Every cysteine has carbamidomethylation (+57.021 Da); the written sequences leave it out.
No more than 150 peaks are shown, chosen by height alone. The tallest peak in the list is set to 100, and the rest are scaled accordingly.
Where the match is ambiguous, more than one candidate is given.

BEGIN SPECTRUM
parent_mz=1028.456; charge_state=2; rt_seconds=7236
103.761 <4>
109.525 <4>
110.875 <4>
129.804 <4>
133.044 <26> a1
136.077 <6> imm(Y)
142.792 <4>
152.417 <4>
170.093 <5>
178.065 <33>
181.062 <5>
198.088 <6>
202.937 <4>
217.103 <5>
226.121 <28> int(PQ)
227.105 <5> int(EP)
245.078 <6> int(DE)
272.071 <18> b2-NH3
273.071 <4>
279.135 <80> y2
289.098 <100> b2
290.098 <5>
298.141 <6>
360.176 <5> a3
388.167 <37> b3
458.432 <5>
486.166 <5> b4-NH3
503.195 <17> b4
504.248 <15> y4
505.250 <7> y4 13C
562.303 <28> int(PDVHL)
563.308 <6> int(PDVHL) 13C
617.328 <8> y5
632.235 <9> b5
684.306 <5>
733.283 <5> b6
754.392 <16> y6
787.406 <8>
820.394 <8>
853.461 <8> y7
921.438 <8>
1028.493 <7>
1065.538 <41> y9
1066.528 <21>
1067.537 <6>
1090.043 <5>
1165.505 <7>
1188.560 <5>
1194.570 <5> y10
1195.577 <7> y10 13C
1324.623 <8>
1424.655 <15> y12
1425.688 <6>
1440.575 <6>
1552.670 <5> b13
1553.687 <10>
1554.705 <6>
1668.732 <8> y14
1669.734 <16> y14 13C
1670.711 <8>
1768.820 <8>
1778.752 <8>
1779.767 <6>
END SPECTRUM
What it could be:
1. CQVDETEEPDVHLPQPY [secure, 99%]
Modifications: only the fixed ones | Elemental formula: C88H130N22O33S | Calculated mass: 2054.8891 Da | Matched intensity: 68% | Protein: Transmembrane protein adipocyte-associated 1 (TPRA1, Q86W33) | Precursor neutral mass: 2054.897 Da | Order not fixed by the main ion series: C1-Q2, P9-D10, P14-Q15, P16-Y17

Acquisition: Organism of origin: Homo sapiens. Recorded for this sample: strain: HMEC; material: cell line. The data were collected using HCD fragmentation.